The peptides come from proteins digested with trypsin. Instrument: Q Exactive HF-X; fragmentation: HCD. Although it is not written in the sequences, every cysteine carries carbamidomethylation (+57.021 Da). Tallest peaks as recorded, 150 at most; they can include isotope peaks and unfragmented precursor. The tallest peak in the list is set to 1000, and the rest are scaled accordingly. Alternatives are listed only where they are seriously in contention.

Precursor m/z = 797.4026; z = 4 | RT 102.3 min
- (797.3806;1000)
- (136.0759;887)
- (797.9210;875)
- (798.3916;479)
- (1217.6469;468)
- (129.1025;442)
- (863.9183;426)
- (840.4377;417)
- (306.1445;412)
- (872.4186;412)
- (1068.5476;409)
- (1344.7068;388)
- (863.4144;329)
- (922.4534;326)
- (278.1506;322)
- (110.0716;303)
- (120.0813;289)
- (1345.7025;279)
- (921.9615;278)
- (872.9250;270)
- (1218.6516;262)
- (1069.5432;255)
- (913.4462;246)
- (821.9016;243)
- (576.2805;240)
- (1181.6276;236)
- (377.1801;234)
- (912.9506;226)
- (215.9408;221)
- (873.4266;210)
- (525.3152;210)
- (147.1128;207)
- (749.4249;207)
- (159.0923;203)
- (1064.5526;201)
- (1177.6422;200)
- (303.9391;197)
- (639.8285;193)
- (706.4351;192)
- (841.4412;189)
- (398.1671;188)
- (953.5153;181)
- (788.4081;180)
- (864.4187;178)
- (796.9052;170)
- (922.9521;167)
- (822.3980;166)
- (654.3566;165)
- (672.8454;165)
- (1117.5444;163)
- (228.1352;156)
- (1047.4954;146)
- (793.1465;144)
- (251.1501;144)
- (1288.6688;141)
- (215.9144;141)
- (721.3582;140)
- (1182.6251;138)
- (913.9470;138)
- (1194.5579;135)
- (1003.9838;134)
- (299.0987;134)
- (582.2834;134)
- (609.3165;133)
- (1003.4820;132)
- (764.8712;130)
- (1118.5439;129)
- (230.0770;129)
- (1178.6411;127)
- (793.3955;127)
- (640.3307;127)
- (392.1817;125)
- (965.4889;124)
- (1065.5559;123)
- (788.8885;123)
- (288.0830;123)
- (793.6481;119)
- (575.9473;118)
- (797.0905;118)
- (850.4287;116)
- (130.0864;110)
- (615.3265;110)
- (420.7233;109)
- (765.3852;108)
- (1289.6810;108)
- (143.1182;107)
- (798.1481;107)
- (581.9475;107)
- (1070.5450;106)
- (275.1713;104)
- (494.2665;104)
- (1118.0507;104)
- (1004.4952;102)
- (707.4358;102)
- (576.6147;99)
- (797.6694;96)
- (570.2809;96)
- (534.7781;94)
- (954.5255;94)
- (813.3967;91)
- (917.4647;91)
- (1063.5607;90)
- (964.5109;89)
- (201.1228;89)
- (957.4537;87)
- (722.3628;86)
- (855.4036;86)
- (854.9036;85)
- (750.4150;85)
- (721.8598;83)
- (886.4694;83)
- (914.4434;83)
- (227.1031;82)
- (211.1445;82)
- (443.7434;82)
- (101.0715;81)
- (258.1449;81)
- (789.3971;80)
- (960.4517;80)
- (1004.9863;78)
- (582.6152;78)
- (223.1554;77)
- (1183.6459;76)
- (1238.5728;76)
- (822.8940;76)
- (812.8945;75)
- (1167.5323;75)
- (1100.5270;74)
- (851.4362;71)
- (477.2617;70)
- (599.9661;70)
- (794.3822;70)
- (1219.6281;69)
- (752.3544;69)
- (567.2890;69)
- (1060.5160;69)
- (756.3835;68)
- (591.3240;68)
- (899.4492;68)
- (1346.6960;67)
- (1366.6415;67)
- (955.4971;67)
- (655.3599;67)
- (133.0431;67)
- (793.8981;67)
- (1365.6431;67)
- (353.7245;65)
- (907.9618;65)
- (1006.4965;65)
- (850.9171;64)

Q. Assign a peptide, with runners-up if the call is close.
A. KGLSSYLHTYQYSNTVYLDLWEHLQK (99%)

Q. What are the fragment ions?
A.
y1	147.1128
y2	275.1713
y4	525.3152
y5	654.3566
y6	840.4377
y6²⁺	420.7233
y7	953.5153
y7²⁺	477.2617
y8	1068.5476
y8²⁺	534.7781
y9	1181.6276
y9²⁺	591.3240
y10	1344.7068
y10²⁺	672.8454
y17²⁺	1100.5270
y19³⁺	813.3967
b7	749.4249
b8	886.4694
b8²⁺	443.7434
b9²⁺	494.2665
b11²⁺	639.8285
b12²⁺	721.3582
b13²⁺	764.8712
b14²⁺	821.9016
b15²⁺	872.4186
b15³⁺	581.9475
b16²⁺	921.9615
b17²⁺	1003.4820
b19²⁺	1117.5444
y1-H2O	129.1025
y1-NH3	130.0864
y2-NH3	258.1449
b5-H2O²⁺	228.1352
b10-NH3²⁺	567.2890
b14-H2O²⁺	812.8945
b15-H2O²⁺	863.4144
b15-NH3²⁺	863.9183
b16-H2O²⁺	912.9506
parent-NH3⁴⁺	793.1465
internal LS	201.1228
internal LH-CO	223.1554
internal LH	251.1501
internal YLD	392.1817
Q immonium	101.0715
H immonium	110.0716
Y immonium	136.0759
W immonium	159.0923
b15³⁺+i	582.2834
b15³⁺+2i	582.6152
b11²⁺+i	640.3307
y5+i	655.3599
b12²⁺+i	721.8598
b12²⁺+2i	722.3628
parent-NH3⁴⁺+i	793.3955
parent-NH3⁴⁺+2i	793.6481
parent-NH3⁴⁺+3i	793.8981
b14²⁺+i	822.3980
b14²⁺+2i	822.8940
y6+i	841.4412
b15-NH3²⁺+i	864.4187
b15²⁺+i	872.9250
b15²⁺+2i	873.4266
b16-H2O²⁺+i	913.4462
b16-H2O²⁺+2i	913.9470
b16-H2O²⁺+3i	914.4434
y7+i	954.5255
b17²⁺+i	1003.9838
y8+i	1069.5432
y8+2i	1070.5450
b19²⁺+i	1118.0507
b19²⁺+2i	1118.5439
y9+i	1182.6251
y10+i	1345.7025
y10+2i	1346.6960

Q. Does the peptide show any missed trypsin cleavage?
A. Missed cleavages: 1; C-terminal to K1.

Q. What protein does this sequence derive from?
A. Aminopeptidase N (Anpep, P97449), residues 497 to 522.

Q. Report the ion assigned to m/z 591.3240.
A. For m/z 591.3240, the assignment is y9²⁺: the last 9 residues (LDLWEHLQK), charge 2+.